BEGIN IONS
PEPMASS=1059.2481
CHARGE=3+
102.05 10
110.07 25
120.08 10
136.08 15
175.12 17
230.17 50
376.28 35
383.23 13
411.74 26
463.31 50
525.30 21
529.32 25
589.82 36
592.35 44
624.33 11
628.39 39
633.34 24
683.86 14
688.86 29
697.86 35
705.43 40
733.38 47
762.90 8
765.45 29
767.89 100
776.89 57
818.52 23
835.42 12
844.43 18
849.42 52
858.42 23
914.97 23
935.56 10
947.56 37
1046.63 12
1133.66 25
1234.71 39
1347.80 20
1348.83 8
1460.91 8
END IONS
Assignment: [+229.1629]-EAVVHGLNESEASYLITSVELLESK[+229.1629]
Est. probability: 99%
Modified residues: a TMT 6/10/11-plex tag on the N-terminus and a TMT 6/10/11-plex tag on K25
Elemental formula: C135[13C]8H233N31[15N]2O47
Share of listed intensity explained: 91%
Bonds covered: 21 of 24
Source protein: Long-chain-fatty-acid--CoA ligase 4 (Acsl4, O35547)
Species: Rattus norvegicus
Order taken from the database: E1-V3, L7-N8
Ion assignments: [(102.05, "E immonium"), (110.07, "H immonium"), (136.08, "Y immonium"), (230.17, "tag ion"), (376.28, "y1"), (383.23, "b5^2"), (411.74, "b6^2"), (463.31, "y2"), (525.30, "b8^2"), (529.32, "b3"), (589.82, "b9^2"), (592.35, "y3"), (624.33, "b10-H2O^2"), (628.39, "b4"), (633.34, "b10^2"), (688.86, "b11-H2O^2"), (697.86, "b11^2"), (705.43, "y4"), (733.38, "b12^2"), (765.45, "b5"), (767.89, "b13-H2O^2"), (776.89, "b13^2"), (818.52, "y5"), (849.42, "b14-H2O^2"), (858.42, "b14^2"), (914.97, "b15^2"), (947.56, "y6"), (1046.63, "y7"), (1133.66, "y8"), (1234.71, "y9"), (1347.80, "y10")]

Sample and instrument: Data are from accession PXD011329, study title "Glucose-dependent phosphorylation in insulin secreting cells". This sample is of Rattus norvegicus origin. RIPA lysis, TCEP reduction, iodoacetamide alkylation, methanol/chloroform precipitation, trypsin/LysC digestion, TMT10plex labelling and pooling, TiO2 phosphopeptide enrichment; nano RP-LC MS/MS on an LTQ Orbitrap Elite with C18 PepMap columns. Experimental condition: strain: INS-1E; material: cell lysate; medium: Krebs-Ringer bicarbonate HEPES buffer; extract: TiO2 phosphopeptide-enriched; multiplexed conditions: high glucose 16.7 mM and low glucose 2.5 mM at 5, 30 and 60 min. The proteins had been digested by trypsin. Instrument of acquisition: LTQ Orbitrap Elite.